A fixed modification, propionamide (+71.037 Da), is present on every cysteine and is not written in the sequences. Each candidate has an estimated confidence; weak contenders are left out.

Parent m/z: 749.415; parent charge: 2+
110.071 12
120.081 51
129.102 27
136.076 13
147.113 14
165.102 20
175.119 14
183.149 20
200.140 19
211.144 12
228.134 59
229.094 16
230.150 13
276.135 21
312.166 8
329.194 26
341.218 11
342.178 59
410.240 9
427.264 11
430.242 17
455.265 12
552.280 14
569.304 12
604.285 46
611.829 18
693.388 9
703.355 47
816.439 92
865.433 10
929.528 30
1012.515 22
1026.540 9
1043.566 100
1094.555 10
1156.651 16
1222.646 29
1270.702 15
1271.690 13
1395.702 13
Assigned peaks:
y1 +R	175.119
y3 +PG	329.194
y4 +T	430.242
y5 +C	604.285
y6 +V	703.355
y7 +L	816.439
y8 +I	929.528
y9 +N	1043.566
y10 +I	1156.651
y11 +N	1270.702
b2 +IN	228.134
b3 +N	342.178
b4 +I	455.265
b5 +N	569.304
y3-NH3	312.166
y9-NH3	1026.540
b5-NH3	552.280
a2	200.140
a4	427.264
int. NN	229.094
int. INI	341.218
Ranked matches:
* INNINILVCTPGR, firm
Molecular formula: C64H112N20O19S | Calculated mass: 1496.8133 Da | Bond coverage: 10 of 12 | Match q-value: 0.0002 | Protein's organism: Homo sapiens | Stretches of unproven order: I1-N2, P11-G12

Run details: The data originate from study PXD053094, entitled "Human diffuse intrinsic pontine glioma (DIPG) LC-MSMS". The biological source of the sample is Homo sapiens. Experimental condition: material: anti-Flag immunoprecipitate from whole-cell lysate; extract: Flag affinity pull-down, SDS-PAGE gel bands. Enzyme used for proteolysis: trypsin. Fragmentation by HCD; spectra measured on Q Exactive HF.